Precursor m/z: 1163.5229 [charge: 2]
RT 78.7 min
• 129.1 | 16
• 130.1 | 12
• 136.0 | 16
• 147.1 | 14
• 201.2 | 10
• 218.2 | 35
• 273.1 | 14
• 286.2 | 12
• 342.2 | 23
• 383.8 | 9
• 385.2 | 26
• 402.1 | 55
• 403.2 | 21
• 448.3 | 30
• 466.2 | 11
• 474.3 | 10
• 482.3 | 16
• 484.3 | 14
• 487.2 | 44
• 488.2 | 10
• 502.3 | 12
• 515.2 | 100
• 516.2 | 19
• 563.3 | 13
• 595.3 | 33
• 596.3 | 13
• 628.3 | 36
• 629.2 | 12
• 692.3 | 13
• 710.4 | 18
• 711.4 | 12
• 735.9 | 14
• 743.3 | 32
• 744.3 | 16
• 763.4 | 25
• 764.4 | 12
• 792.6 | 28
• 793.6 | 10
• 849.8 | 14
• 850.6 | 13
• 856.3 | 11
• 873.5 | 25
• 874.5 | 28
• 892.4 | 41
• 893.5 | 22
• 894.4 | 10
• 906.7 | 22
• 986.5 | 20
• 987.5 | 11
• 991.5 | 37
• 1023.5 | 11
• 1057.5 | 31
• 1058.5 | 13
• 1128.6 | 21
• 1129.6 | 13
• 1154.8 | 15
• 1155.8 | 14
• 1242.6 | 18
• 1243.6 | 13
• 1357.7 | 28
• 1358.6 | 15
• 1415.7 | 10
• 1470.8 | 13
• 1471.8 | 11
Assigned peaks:
147.1,y1 +K
218.2,y2 +A
448.3,y4 +TE
563.3,y5 +D
692.3,y6 +E
763.4,y7 +A
892.4,y8 +E
991.5,y9 +V
1128.6,y10 +H
1242.6,y11 +N
1357.7,y12 +D
1470.8,y13 +L
735.9,y13^2+
792.6,y14^2+ +L
906.7,y16^2+ +LD
273.1,b2 +C(+39.99)E
402.1,b3 +E
515.2,b4 +I
628.3,b5 +L
743.3,b6 +D
856.3,b7 +L
129.1,y1-18
201.2,y2-17
874.5,y8-18
487.2,a4
1154.8,prec-18^2+
403.2,b3 isotope
516.2,b4 isotope
629.2,b5 isotope
744.3,b6 isotope
764.4,y7 isotope
893.5,y8 isotope
1129.6,y10 isotope
1243.6,y11 isotope
1358.6,y12 isotope
1471.8,y13 isotope
Suggested sequence: C(+39.99)EEILDLLDNHVEAEDTEAK
How sure: 0.75
Runners-up: another sequence or form - 0.25

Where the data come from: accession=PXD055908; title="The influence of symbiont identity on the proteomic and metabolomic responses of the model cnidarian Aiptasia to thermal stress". The sample is from Exaiptasia diaphana. The study asks how the identity of the dinoflagellate symbiont (native Breviolum minutum versus non-native Symbiodinium microadriaticum or Durusdinium trenchii) shapes the host proteome and metabolome response of the anemone Aiptasia to heat stress. Inoculated anemones were kept at control temperature or ramped to 32 °C, with 5 replicate jars per symbiont and temperature, and the host fraction was analysed. The sample: material: host tissue fraction (symbionts removed). Enzyme: trypsin. Precursors were fragmented using HCD; instrument: Orbitrap Fusion Lumos. The fragment scans are low resolution (about ±0.5 m/z).